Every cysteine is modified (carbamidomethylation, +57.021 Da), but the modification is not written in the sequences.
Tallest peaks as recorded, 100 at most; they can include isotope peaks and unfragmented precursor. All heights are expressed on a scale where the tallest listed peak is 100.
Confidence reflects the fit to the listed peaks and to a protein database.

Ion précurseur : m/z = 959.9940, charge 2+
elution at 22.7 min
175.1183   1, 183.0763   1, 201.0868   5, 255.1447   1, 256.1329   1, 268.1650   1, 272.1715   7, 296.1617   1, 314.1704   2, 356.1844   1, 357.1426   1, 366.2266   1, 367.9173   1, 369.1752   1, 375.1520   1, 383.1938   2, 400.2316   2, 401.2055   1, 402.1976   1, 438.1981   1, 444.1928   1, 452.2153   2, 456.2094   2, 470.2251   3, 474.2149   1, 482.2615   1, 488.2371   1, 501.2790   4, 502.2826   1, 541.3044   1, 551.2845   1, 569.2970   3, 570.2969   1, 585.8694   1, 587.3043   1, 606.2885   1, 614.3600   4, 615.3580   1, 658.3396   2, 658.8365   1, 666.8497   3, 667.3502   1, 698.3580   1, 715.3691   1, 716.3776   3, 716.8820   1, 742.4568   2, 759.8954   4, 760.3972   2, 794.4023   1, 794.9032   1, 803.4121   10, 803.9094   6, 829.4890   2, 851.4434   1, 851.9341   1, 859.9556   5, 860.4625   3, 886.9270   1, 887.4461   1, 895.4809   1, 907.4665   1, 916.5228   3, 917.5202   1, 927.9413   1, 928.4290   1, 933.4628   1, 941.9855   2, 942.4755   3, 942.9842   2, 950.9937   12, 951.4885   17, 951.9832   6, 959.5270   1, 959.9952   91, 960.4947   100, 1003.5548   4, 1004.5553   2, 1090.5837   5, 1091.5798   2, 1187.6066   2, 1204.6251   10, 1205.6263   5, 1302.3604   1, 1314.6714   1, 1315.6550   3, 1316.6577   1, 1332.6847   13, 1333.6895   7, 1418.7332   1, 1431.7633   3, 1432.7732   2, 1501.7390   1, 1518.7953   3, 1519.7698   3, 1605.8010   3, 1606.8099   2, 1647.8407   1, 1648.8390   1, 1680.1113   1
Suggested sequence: EAISSVQNSSSSKLTQPR - 99%
Mods: none; Monoisotopic mass: 1917.9756 Da; Mass error: -1.1 ppm; Backbone bonds with an ion: 17 of 17; Measured neutral mass: 1917.973 Da
Peak annotations:
  175.1183 y1
  272.1715 y2
  400.2316 y3
  501.2790 y4
  614.3600 y5
  742.4568 y6
  829.4890 y7
  916.5228 y8
  1003.5548 y9
  1090.5837 y10
  1204.6251 y11
  1332.6847 y12
  666.8497 y12^2+
  1431.7633 y13
  716.3776 y13^2+
  1518.7953 y14
  759.8954 y14^2+
  1605.8010 y15
  803.4121 y15^2+
  859.9556 y16^2+
  895.4809 y17^2+
  201.0868 b2
  314.1704 b3
  401.2055 b4
  488.2371 b5
  587.3043 b6
  715.3691 b7
  1418.7332 b14
  1519.7698 b15
  1647.8407 b16
  255.1447 y2-17
  1187.6066 y11-17
  1314.6714 y12-18
  1315.6550 y12-17
  658.3396 y12-17^2+
  794.4023 y15-18^2+
  794.9032 y15-17^2+
  851.4434 y16-17^2+
  183.0763 b2-18
  296.1617 b3-18
  383.1938 b4-18
  470.2251 b5-18
  569.2970 b6-18
  1501.7390 b15-18
  950.9937 parent-18^2+
  951.4885 parent-17^2+
  959.9952 parent^2+
  402.1976 int(SSVQ)
  502.2826 y4 isotope
  570.2969 b6-18 isotope
  615.3580 y5 isotope
  658.8365 y12-17^2+ isotope
  667.3502 y12^2+ isotope
  716.8820 y13^2+ isotope
  760.3972 y14^2+ isotope
  803.9094 y15^2+ isotope
  860.4625 y16^2+ isotope
  917.5202 y8 isotope
  951.9832 parent-17^2+ isotope
  960.4947 parent^2+ isotope
  1004.5553 y9 isotope
  1091.5798 y10 isotope
  1205.6263 y11 isotope
  1316.6577 y12-17 isotope
  1333.6895 y12 isotope
  1432.7732 y13 isotope
  1606.8099 y15 isotope
  1648.8390 b16 isotope

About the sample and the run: Experimental condition: run type: standard. Spectra were acquired by HCD fragmentation. Source: synthetic peptides.